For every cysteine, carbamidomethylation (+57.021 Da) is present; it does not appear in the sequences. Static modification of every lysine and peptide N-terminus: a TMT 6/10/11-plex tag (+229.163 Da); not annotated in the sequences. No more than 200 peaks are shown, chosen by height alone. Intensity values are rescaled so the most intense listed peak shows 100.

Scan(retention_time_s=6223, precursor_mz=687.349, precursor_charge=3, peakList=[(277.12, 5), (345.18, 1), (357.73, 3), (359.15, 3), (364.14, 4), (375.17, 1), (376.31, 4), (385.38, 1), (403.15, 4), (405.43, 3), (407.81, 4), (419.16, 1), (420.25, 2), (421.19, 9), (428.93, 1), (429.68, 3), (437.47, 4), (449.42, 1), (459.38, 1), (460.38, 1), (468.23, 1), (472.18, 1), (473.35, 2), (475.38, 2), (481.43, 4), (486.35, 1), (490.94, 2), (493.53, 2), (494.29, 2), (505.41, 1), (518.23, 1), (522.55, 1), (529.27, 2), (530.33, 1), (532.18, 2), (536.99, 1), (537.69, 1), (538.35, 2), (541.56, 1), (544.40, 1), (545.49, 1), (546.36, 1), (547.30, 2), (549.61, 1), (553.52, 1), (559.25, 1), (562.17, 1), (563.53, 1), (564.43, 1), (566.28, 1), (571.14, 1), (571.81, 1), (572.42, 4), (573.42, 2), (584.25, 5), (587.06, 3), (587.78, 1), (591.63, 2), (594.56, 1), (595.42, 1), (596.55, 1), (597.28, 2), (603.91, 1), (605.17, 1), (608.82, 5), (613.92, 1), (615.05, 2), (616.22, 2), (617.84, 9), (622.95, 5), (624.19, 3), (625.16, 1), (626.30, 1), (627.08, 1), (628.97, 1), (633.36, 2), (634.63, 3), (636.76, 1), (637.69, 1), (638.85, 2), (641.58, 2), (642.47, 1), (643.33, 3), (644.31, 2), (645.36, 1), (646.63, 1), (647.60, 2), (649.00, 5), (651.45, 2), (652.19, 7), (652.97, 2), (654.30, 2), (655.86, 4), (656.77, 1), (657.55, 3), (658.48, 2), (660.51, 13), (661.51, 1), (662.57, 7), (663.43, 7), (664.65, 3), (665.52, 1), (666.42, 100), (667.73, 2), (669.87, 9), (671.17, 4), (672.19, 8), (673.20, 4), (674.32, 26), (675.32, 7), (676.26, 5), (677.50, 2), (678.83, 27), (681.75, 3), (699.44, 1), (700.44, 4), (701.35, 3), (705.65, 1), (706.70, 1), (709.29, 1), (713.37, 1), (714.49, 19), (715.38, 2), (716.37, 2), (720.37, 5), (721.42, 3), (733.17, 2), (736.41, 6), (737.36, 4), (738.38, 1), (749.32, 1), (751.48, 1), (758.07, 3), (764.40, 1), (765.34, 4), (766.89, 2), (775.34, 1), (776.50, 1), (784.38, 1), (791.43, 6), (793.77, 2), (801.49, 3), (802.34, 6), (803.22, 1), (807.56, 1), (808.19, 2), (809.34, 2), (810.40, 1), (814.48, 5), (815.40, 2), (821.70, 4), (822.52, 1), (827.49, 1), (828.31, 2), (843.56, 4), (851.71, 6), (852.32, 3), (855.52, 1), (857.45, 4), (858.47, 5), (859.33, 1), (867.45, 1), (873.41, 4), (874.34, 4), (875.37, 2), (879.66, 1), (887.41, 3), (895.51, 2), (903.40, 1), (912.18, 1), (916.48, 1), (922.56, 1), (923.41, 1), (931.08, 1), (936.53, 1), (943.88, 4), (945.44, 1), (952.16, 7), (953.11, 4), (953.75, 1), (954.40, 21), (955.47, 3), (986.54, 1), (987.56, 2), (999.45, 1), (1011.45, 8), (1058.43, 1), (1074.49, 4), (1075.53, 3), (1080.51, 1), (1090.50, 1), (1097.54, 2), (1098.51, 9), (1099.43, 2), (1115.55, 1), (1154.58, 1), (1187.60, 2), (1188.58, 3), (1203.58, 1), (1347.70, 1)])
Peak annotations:
1098.51	y9-17
736.41	y6
858.47	y15^2
814.48	b6
700.44	b5
873.41	y7
572.42	b4
1074.49	b8
801.49	y13^2
1075.53	b8 iso1
815.40	b6 iso1
1099.43	y9-17 iso1
Top hit: DGGLQNMELHGM[Oxidation]IMLR - likely / DGGLQNMELHGMIM[Oxidation]LR - long shot
The fragments leave the site open.
Protein: Coatomer subunit delta (ARCN1, P48444)
Residues: 289-304
Organism: Homo sapiens

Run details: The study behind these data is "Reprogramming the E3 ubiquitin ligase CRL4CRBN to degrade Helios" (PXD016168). The analysed material came from Homo sapiens. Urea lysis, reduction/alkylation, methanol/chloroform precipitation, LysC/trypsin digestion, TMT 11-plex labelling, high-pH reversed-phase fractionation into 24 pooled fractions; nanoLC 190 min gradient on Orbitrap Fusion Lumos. Experimental condition: run type: fraction series; strain: Jurkat; material: cells; health: T-cell acute lymphoblastic leukemia cell line; time: 4 hours; tmt channels: vehicle (DMSO) x3, ALV1 1 µM, ALV2 1 µM; fraction: 5. Enzyme: trypsin. Instrument: Orbitrap Fusion Lumos, CID. Fragment masses are of low resolution, good to about 0.5 m/z.